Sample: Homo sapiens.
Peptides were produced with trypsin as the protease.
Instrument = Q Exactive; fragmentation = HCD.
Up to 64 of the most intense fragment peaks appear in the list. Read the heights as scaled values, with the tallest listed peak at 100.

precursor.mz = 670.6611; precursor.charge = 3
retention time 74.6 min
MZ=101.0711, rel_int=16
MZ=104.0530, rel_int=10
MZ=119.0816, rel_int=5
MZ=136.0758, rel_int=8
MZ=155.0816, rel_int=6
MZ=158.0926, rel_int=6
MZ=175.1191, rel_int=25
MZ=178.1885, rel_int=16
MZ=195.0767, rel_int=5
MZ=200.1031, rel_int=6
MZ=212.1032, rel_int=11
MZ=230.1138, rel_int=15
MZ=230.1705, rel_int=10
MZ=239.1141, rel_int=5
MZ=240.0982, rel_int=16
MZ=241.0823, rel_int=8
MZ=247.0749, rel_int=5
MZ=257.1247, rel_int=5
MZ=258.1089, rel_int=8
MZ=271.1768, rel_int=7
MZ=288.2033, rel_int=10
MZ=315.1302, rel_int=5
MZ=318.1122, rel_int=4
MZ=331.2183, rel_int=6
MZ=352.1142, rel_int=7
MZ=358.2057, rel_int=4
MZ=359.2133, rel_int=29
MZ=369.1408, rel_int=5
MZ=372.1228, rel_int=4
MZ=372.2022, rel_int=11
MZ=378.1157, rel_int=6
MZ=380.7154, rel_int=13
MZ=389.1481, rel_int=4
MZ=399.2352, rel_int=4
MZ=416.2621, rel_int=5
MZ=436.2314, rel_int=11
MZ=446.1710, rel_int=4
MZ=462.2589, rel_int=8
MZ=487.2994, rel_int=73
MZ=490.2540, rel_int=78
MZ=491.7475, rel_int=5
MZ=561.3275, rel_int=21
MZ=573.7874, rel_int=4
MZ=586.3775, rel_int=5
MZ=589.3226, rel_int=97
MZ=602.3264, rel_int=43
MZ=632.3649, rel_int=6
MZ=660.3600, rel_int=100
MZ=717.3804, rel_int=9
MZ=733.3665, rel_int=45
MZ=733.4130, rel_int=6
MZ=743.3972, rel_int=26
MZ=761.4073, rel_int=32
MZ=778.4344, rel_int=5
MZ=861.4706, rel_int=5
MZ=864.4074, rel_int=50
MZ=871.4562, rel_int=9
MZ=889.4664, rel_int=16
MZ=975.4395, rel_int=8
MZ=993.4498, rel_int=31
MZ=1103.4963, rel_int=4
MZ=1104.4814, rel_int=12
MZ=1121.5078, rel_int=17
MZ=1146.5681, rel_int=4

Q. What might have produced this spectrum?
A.
  (tmt)-EMVATQQEMMDAQLR - secure

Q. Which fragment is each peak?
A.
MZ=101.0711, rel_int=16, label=Q immonium
MZ=104.0530, rel_int=10, label=M immonium
MZ=119.0816, rel_int=5, label=unknown
MZ=136.0758, rel_int=8, label=unknown
MZ=155.0816, rel_int=6, label=unknown
MZ=158.0926, rel_int=6, label=y1-NH3
MZ=175.1191, rel_int=25, label=y1
MZ=178.1885, rel_int=16, label=unknown
MZ=195.0767, rel_int=5, label=unknown
MZ=200.1031, rel_int=6, label=int AQ
MZ=212.1032, rel_int=11, label=int TQ-H2O
MZ=230.1138, rel_int=15, label=int TQ
MZ=230.1705, rel_int=10, label=intact tag
MZ=239.1141, rel_int=5, label=unknown
MZ=240.0982, rel_int=16, label=int QE-H2O
MZ=241.0823, rel_int=8, label=unknown
MZ=247.0749, rel_int=5, label=int MD
MZ=257.1247, rel_int=5, label=int QQ
MZ=258.1089, rel_int=8, label=int QE
MZ=271.1768, rel_int=7, label=y2-NH3
MZ=288.2033, rel_int=10, label=y2
MZ=315.1302, rel_int=5, label=int DAQ
MZ=318.1122, rel_int=4, label=int MDA
MZ=331.2183, rel_int=6, label=a1
MZ=352.1142, rel_int=7, label=unknown
MZ=358.2057, rel_int=4, label=unknown
MZ=359.2133, rel_int=29, label=b1
MZ=369.1408, rel_int=5, label=unknown
MZ=372.1228, rel_int=4, label=unknown
MZ=372.2022, rel_int=11, label=unknown
MZ=378.1157, rel_int=6, label=int MMD
MZ=380.7154, rel_int=13, label=unknown
MZ=389.1481, rel_int=4, label=int QEM
MZ=399.2352, rel_int=4, label=y3-NH3
MZ=416.2621, rel_int=5, label=y3
MZ=436.2314, rel_int=11, label=unknown
MZ=446.1710, rel_int=4, label=int MDAQ
MZ=462.2589, rel_int=8, label=a2
MZ=487.2994, rel_int=73, label=y4
MZ=490.2540, rel_int=78, label=b2
MZ=491.7475, rel_int=5, label=unknown
MZ=561.3275, rel_int=21, label=a3
MZ=573.7874, rel_int=4, label=unknown
MZ=586.3775, rel_int=5, label=unknown
MZ=589.3226, rel_int=97, label=b3
MZ=602.3264, rel_int=43, label=y5
MZ=632.3649, rel_int=6, label=a4
MZ=660.3600, rel_int=100, label=b4
MZ=717.3804, rel_int=9, label=unknown
MZ=733.3665, rel_int=45, label=y6
MZ=733.4130, rel_int=6, label=a5
MZ=743.3972, rel_int=26, label=b5-H2O
MZ=761.4073, rel_int=32, label=b5
MZ=778.4344, rel_int=5, label=unknown
MZ=861.4706, rel_int=5, label=a6
MZ=864.4074, rel_int=50, label=y7
MZ=871.4562, rel_int=9, label=b6-H2O
MZ=889.4664, rel_int=16, label=b6
MZ=975.4395, rel_int=8, label=y8-H2O
MZ=993.4498, rel_int=31, label=y8
MZ=1103.4963, rel_int=4, label=y9-H2O
MZ=1104.4814, rel_int=12, label=y9-NH3
MZ=1121.5078, rel_int=17, label=y9
MZ=1146.5681, rel_int=4, label=b8

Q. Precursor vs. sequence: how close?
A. Error +1.6 ppm vs. calculated m/z 670.6600.